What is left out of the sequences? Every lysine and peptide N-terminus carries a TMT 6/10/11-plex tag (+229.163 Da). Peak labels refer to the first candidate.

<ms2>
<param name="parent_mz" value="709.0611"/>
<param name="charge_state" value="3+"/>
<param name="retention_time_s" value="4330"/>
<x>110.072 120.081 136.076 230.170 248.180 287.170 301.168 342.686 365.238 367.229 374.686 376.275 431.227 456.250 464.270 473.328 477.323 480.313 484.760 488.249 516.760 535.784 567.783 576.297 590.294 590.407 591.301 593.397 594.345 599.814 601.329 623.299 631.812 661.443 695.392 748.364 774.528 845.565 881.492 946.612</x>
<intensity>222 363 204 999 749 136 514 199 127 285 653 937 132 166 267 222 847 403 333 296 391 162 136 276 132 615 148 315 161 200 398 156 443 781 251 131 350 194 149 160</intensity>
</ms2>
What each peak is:
  376.275 y1 +K
  477.323 y2 +T
  590.407 y3 +L
  661.443 y4 +A
  774.528 y5 +L
  845.565 y6 +A
  946.612 y7 +T
  464.270 b2 +YA
  601.329 b3 +H
  301.168 b3^2
  748.364 b4 +M[Oxidation]
  374.686 b4^2
  431.227 b5^2 +L
  488.249 b6^2 +N
  516.760 b7^2 +G
  590.294 b8^2 +F
  631.812 b9-18^2
  365.238 a1
  110.072 imm(H)
  120.081 imm(F)
  136.076 imm(Y)
  230.170 intact tag
Top hit: YAHM[Oxidation]LNGFTALALTK (0.70); or YAHM[Oxidation]INGFTALALTK (0.30)

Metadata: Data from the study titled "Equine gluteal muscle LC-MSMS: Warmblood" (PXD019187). The sample derives from Equus caballus. The digestion used trypsin. Tandem mass spectra were obtained on Q Exactive HF.